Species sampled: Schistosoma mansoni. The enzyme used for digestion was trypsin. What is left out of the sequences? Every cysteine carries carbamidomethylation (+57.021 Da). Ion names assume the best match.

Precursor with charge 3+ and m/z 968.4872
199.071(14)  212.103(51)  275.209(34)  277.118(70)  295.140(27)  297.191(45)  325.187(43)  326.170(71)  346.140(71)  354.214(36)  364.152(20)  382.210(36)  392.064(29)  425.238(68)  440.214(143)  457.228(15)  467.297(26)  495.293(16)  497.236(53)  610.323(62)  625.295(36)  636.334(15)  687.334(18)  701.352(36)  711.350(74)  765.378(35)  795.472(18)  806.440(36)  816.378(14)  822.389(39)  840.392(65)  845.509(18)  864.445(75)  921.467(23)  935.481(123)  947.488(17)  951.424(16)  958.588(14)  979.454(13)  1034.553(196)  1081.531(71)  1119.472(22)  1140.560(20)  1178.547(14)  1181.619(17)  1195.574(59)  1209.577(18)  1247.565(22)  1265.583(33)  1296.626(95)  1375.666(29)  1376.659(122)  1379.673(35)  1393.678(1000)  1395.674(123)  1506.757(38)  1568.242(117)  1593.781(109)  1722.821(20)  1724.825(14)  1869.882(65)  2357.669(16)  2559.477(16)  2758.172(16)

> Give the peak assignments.
- y2 +KK, 275.209
- y5 +CFE, 711.350
- y6 +E, 840.392
- y8 +LQ, 1081.531
- y9 +N, 1195.574
- y10 +T, 1296.626
- y11 +P, 1393.678
- y12 +L, 1506.757
- y13 +S, 1593.781
- y14 +E, 1722.821
- y15 +F, 1869.882
- y25++, 1395.674
- b4, 325.187
- b5 +G, 382.210
- b6 +L, 495.293
- b7 +D, 610.323
- b9 +PV, 806.440
- b10 +E, 935.481
- b11 +V, 1034.553
- b12 +F, 1181.619
- y6-H2O, 822.389
- y7-NH3, 951.424
- y9-NH3, 1178.547
- y11-H2O, 1375.666
- y11-NH3, 1376.659
- b14-H2O, 1379.673
- a4, 297.191
- a5, 354.214
- a6, 467.297
- int(GPG), 212.103
- int(FE), 277.118
- int(LDP), 326.170
- int(FES-H2O), 346.140
- int(FES), 364.152
- int(LDPV), 425.238
- int(PGGLD), 440.214
- int(PVEVFE), 701.352

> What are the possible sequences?
LGPGGLDPVEVFESLPTNLQECFEKK
P(correct): 0.99

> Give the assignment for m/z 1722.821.
m/z 1722.821 is y14: the last 14 residues (ESLPTNLQECFEKK), charge 1+.

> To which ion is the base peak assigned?
The peak at m/z 1393.678 belongs to y11, i.e. the last 11 residues (PTNLQECFEKK), charge 1+.

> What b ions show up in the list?
b4, b5, b6, b7, b9, b10, b11 and b12.